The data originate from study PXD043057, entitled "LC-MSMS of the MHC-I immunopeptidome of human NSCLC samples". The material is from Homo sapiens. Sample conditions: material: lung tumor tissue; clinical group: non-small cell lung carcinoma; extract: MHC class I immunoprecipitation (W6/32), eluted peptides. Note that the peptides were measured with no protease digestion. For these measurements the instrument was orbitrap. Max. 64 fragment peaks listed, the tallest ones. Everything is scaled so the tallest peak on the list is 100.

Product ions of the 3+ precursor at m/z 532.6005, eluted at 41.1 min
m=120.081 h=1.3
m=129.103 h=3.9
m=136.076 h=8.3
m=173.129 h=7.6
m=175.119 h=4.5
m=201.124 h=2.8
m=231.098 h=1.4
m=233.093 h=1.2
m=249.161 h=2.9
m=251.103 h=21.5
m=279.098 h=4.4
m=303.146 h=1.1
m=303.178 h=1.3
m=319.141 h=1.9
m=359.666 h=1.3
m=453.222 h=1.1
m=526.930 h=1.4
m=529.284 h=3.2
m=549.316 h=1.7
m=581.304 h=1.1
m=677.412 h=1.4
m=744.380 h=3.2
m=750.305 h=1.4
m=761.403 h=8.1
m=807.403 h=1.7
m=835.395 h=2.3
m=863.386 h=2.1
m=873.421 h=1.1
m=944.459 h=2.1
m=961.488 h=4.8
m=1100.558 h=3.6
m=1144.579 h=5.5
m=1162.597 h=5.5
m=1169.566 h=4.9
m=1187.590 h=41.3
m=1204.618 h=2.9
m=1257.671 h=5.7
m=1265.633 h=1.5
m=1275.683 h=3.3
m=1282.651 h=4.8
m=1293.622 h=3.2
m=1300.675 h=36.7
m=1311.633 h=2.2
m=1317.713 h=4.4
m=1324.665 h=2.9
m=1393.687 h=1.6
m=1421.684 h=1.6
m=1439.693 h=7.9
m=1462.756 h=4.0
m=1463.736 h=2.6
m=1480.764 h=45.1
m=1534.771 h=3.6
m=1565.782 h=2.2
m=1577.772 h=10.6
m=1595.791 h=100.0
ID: DYISRAESQSRQR
P(correct): 0.99
Modifications: none
Chemical formula: C64H106N24O24
Calculated mass: 1594.7812 Da
Share of listed intensity explained: 80%
Neutral mass: 1594.780 Da
Annotation:
1595.79	precursor
1480.76	y12
1187.59	y10-NH3
1300.68	y11-NH3
251.10	a2
136.08	imm Y
761.40	y6
173.13	int. IS-CO
961.49	y8
175.12	y1
1317.71	y11
279.10	b2
1462.76	y12-H2O
1100.56	y9-NH3
1293.62	b11
529.28	y4-NH3
744.38	y6-NH3
1204.62	y10
201.12	int. IS
1463.74	y12-NH3
835.40	b7
944.46	y8-NH3
807.40	a7
1421.68	b12
1393.69	a12
1265.63	a11
526.93	precursor-NH3³⁺
303.18	y2
873.42	y7-NH3